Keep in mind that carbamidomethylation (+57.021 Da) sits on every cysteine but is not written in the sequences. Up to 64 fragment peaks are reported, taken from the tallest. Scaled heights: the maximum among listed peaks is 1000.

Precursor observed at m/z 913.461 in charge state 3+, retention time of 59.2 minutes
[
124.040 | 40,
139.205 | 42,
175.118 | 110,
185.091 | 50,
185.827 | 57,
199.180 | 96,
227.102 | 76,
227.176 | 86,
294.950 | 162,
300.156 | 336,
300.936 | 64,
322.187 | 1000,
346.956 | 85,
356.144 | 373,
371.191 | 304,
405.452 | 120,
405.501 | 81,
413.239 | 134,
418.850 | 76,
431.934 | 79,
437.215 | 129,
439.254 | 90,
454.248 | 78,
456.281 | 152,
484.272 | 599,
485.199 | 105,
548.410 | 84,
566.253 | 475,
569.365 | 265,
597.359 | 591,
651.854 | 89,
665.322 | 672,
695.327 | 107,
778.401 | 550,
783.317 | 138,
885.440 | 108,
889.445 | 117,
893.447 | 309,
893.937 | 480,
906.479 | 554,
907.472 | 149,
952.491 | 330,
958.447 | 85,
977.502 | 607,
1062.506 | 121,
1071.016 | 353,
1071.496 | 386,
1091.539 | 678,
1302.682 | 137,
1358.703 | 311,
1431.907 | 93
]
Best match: LIGELAPEEPSQDGPLNAQLVEDFR via the M+1 peak
ID confidence: fairly high
Mods: none | Calculated monoisotopic mass: 2736.3606 Da | Explained intensity: 71% | Bonds covered: 14 of 24 | Source protein: Fatty acid desaturase 3 (FADS3, Q9Y5Q0) | Species: Homo sapiens | Observed mass: 2737.361 Da (M+1 peak)
Marked peaks: y(1) at 175.118, int PS at 185.091, a(2) at 199.180, int PE at 227.102, b(2) at 227.176, int IGE at 300.156, y(2) at 322.187, int PEE at 356.144, int GELA at 371.191, b(4) at 413.239, y(3) at 437.215, int PSQDG at 485.199, y(4) at 566.253, a(6) at 569.365, b(6) at 597.359, y(5) at 665.322, y(6) at 778.401, y(7)-17 at 889.445, y(16)(2+) at 893.447, y(7) at 906.479, b(9) at 952.491, y(8) at 977.502, y(19)-17(2+) at 1062.506, y(19)(2+) at 1071.016, y(9) at 1091.539, y(12) at 1358.703

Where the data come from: The sample under study is from Homo sapiens. Fragmentation was carried out by HCD.